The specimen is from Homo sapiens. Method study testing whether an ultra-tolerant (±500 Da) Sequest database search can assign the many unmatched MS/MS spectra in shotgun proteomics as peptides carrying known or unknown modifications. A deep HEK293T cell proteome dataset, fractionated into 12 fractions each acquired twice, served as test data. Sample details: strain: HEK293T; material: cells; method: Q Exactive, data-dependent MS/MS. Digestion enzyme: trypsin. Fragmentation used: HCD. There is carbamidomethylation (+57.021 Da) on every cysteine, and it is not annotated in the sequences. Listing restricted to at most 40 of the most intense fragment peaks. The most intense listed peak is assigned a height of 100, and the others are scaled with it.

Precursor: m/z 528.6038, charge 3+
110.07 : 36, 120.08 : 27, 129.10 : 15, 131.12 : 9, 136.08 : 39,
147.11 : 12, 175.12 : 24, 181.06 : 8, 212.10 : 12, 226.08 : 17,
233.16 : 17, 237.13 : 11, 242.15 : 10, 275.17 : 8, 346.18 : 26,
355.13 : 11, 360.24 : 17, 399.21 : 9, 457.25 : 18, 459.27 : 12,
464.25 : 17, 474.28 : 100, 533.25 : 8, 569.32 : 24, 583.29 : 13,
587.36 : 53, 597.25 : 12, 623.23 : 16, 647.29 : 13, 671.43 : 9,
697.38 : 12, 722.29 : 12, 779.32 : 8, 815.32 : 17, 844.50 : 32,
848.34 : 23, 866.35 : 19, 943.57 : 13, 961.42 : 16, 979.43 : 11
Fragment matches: y1 (147.11) | y3 (360.24) | y4 (474.28) | y5 (587.36) | y8 (844.50) | y9 (943.57) | y1-H2O (129.10) | y4-NH3 (457.25) | b2-H2O (226.08) | b3-H2O (355.13) | b5-H2O (623.23) | b6-H2O (722.29) | b7-H2O (779.32) | b8-H2O (866.35) | b9-H2O (979.43) | internal HV (237.13) | imm(H) (110.07)
Peptide: ENEMHVGSLLNGRK
Confidence: 0.90
Molecular formula: C65H110N22O22S
Calculated mass: 1582.7886 Da
From protein: AT-rich interactive domain-containing protein 2 (ARID2, Q68CP9)
Location: 1285-1298
Organism: Homo sapiens
Measured neutral mass: 1582.790 Da